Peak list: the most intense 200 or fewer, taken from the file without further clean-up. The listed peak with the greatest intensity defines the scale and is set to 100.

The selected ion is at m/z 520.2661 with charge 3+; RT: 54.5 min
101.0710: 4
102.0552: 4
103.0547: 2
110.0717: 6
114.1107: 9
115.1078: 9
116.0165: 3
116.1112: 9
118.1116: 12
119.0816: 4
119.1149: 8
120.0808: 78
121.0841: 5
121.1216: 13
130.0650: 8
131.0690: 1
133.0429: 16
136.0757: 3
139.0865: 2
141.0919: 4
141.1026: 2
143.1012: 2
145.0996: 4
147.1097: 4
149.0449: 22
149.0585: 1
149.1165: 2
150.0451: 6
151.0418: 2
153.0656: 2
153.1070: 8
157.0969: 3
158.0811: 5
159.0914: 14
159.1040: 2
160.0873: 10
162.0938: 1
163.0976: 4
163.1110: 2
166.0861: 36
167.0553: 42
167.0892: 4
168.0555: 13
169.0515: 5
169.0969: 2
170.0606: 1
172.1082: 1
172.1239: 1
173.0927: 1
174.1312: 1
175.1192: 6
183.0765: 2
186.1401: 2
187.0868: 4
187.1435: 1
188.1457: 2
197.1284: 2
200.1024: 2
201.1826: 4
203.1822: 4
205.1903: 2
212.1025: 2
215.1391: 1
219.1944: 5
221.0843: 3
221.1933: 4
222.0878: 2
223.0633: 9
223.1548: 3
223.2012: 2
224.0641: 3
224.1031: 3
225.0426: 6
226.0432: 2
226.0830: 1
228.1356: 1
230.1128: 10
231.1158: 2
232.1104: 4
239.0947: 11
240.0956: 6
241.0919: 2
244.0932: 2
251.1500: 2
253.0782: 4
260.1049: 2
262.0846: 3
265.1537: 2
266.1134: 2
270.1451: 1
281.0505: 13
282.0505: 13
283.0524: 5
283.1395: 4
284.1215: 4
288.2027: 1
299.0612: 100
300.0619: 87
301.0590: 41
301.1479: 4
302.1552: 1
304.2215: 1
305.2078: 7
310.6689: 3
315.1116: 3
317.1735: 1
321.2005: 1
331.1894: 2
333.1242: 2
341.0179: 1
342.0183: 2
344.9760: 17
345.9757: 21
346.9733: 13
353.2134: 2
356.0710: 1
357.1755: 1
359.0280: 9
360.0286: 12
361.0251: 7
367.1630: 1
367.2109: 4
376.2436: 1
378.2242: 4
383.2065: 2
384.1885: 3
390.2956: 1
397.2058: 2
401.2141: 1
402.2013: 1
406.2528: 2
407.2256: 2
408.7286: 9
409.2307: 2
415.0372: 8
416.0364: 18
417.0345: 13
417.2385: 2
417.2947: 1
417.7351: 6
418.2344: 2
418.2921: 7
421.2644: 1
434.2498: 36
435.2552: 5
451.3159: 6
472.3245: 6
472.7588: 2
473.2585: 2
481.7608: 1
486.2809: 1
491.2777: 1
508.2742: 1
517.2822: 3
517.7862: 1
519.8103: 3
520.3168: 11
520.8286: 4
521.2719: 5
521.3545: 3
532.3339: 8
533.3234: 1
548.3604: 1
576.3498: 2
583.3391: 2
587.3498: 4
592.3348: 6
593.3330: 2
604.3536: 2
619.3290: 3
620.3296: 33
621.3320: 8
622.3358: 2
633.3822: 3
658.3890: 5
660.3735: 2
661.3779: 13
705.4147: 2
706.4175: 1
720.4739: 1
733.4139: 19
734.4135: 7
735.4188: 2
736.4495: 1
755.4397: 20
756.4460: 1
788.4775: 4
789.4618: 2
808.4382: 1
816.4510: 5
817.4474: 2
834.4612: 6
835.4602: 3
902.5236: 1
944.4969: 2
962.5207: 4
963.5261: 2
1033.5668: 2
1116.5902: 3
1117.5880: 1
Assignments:
- 166.0861: y1 +F
- 265.1537: y2 +V
- 434.2498: b1 +[+304.2054]-E
- 620.3296: b2 +W
- 733.4139: b3 +I
- 834.4612: b4 +T
- 962.5207: b5 +Q
- 1033.5668: b6 +A
- 816.4510: b4-18
- 944.4969: b5-18
- 1116.5902: b7-18
- 406.2528: a1
- 592.3348: a2
- 705.4147: a3
- 101.0710: imm(Q)
- 102.0552: imm(E)
- 133.0429: imm(C(cam))
- 159.0914: imm(W)
- 114.1107: tag reporter
- 115.1078: tag reporter
- 116.1112: tag reporter
- 118.1116: tag reporter
- 119.1149: tag reporter
- 121.1216: tag reporter
- 167.0892: y1 13C
- 435.2552: b1 13C
- 593.3330: a2 13C
- 621.3320: b2 13C
- 622.3358: b2 13C2
- 706.4175: a3 13C
- 734.4135: b3 13C
- 735.4188: b3 13C2
- 817.4474: b4-18 13C
- 835.4602: b4 13C
- 963.5261: b5 13C
- 1117.5880: b7-18 13C
Best hit: [+304.2054]-EWITQATC[+57.0215]VF
Reliability: confident, 99%
Mods: an iTRAQ 8-plex tag on the N-terminus and carbamidomethylation on C8
Calculated monoisotopic mass: 1557.7804 Da
Explained intensity: 23%
Backbone bonds with an ion: 8 of 9
Protein match: Putative carboxypeptidase A1-like (C7M84_005109, A0A3R7QEK8)
Protein positions: 287-296
Taxon: Penaeus vannamei
Observed mass: 1557.776 Da
Stretches of unproven order: T7-C8

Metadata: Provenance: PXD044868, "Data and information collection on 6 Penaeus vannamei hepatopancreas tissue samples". The sample was obtained from Penaeus vannamei. Sample conditions: material: hepatopancreas; treatment: white spot syndrome virus infection; time: 12 h post infection. The enzyme used for digestion was trypsin. Recorded on Q Exactive HF.